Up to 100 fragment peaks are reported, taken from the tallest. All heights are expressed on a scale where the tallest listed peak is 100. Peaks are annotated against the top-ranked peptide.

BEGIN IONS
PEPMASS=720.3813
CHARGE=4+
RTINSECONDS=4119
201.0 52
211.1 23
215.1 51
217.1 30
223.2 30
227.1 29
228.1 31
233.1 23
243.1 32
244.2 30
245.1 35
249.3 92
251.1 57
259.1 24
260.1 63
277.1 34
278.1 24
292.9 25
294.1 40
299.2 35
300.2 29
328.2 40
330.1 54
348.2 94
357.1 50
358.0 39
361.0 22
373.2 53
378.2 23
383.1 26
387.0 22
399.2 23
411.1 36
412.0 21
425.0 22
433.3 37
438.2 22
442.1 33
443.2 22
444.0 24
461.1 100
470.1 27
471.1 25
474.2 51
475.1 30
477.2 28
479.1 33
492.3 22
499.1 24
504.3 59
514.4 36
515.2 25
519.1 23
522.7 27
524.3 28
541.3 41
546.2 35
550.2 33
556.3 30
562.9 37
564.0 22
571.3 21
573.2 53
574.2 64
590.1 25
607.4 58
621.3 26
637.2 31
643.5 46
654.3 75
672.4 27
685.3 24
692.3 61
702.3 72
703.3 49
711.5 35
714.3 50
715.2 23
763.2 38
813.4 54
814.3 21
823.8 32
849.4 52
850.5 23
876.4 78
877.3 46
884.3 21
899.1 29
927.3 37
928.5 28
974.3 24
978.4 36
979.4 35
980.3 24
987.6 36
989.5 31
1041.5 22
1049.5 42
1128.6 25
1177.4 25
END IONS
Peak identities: 260.1 y2 +IK | 373.2 y3 +L | 474.2 y4 +T | 849.4 y7 +EFV | 978.4 y8 +E | 1049.5 y9 +A | 243.1 b2 +LE | 357.1 b3 +N | 470.1 b4 +I | 541.3 b5 +A | 654.3 b6 +I | 546.2 b10 2+ | 556.3 y5-NH3 | 621.3 b12-H2O 2+ | 215.1 a2 | 850.5 y7 isotope
Top candidate: LENIAIPDPKPAMFYEAEEFVTLIK
ID confidence: 99%
Competing matches: n/a
Elemental formula: C135H208N28O39S
Monoisotopic mass: 2877.4874 Da
Bonds covered: 12 of 24
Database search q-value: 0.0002
Protein: scyllo-inositol 2-dehydrogenase (NADP(+)) IolU (iolU, O05265)
Observed mass: 2877.496 Da
Order not shown by the fragments: L1-E2, P7-K10, P11-E16, E19-V21, I24-K25

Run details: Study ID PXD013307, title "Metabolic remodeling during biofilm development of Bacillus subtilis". Sample from Bacillus subtilis subsp. subtilis NCIB 3610 = ATCC 6051 = DSM 10. Sample details: strain: NCIB 3610; material: pellicle biofilm cells; time: 28 h. Digestion enzyme: trypsin. Fragment ions were generated by HCD. Fragment masses are of low resolution, good to about 0.5 m/z.